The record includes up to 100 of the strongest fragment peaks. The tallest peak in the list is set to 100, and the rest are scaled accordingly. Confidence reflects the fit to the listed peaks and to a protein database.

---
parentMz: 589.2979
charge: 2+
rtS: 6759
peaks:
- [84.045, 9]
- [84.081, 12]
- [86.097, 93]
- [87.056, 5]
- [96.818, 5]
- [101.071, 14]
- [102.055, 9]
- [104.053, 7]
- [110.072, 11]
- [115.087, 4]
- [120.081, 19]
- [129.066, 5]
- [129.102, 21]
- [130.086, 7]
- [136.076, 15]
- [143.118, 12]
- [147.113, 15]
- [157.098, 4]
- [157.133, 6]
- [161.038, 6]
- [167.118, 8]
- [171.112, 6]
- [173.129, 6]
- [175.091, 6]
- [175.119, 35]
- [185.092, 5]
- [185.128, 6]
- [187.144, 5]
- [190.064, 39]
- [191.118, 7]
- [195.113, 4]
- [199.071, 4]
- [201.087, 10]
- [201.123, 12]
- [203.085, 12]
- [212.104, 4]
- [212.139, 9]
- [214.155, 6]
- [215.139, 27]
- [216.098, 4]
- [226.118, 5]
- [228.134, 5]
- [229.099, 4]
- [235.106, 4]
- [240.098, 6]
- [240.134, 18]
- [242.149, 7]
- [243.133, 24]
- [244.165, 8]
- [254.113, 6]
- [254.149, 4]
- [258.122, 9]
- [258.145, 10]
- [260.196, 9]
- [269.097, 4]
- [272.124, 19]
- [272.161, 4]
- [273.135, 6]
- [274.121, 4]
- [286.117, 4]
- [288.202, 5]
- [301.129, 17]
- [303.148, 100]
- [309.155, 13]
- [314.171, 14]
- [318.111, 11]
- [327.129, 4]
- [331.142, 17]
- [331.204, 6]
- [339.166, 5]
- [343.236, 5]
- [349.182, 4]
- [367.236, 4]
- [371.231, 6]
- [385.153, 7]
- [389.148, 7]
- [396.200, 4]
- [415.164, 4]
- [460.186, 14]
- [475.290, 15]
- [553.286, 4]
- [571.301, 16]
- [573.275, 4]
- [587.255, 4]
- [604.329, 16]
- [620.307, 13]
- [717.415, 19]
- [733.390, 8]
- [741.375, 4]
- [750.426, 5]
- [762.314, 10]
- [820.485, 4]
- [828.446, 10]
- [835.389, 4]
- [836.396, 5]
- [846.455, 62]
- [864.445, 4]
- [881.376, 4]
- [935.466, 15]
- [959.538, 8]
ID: IEAMIGSMTPK [highly likely, 90%]
Modifications: none; Formula: C50H88N12O16S2; Precursor mass error: -6.0 ppm; Intensity explained: 27%; Stretches of unproven order: I1-E2, G6-T9
Peak annotations: 84.045 (immonium E-H2O), 84.081 (immonium K-NH3), 86.097 (immonium L/I), 102.055 (immonium E), 104.053 (immonium M), 129.102 (y1-H2O+), 130.086 (y1-NH3+), 147.113 (y1+), 215.139 (a2+), 240.134 (int IGS-H2O), 243.133 (b2+), 244.165 (y2+), 258.145 (int IGS), 314.171 (b3+), 620.307 (y6+), 733.390 (y7+), 935.466 (y9+)

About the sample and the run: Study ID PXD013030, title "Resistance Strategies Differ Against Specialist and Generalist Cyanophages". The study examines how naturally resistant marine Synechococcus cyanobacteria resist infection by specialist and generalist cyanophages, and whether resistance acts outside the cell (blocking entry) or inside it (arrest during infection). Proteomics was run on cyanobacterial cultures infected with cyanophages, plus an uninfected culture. Recorded for this sample: organism: Synechococcus; treatment: cyanophage infection. Protein cleavage by trypsin. The instrument in this experiment was Q Exactive; ions were fragmented by HCD.